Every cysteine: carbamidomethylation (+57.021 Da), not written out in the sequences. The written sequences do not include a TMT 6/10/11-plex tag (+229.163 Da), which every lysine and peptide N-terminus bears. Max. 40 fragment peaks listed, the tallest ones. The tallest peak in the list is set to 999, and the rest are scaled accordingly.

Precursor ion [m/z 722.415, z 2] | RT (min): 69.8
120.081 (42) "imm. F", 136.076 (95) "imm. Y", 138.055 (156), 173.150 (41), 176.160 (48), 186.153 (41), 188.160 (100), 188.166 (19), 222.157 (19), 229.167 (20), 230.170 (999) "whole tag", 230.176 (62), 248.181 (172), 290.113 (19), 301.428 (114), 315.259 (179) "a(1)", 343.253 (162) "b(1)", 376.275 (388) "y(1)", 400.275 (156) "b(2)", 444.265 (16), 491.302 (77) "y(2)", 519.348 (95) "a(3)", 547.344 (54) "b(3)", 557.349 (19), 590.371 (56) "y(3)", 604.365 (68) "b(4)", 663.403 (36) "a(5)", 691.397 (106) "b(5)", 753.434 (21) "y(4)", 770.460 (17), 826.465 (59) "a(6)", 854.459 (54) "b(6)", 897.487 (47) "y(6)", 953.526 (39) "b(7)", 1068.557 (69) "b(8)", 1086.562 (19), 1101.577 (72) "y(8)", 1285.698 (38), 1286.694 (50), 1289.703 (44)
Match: LGFGSYVDK
Est. probability: 0.99
Mods: only the fixed ones; Calculated mass: 1442.8175 Da; Explained intensity: 74%; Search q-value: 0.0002; Protein: Integrin beta-8 (Itgb8, Q0VBD0); Protein positions: 186-194; Protein's organism: Mus musculus

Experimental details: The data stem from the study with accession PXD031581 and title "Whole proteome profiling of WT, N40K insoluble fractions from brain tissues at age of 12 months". Species of origin: Mus musculus. Sample details: run type: fraction series; material: hippocampus; time: 12 months of age; extract: RIPA-insoluble fraction (8 M urea, 2% SDS); tmt mix: wild type and N40K transgenic; fraction: 28. Proteins were cut into peptides with trypsin. Setup: Q Exactive HF, HCD.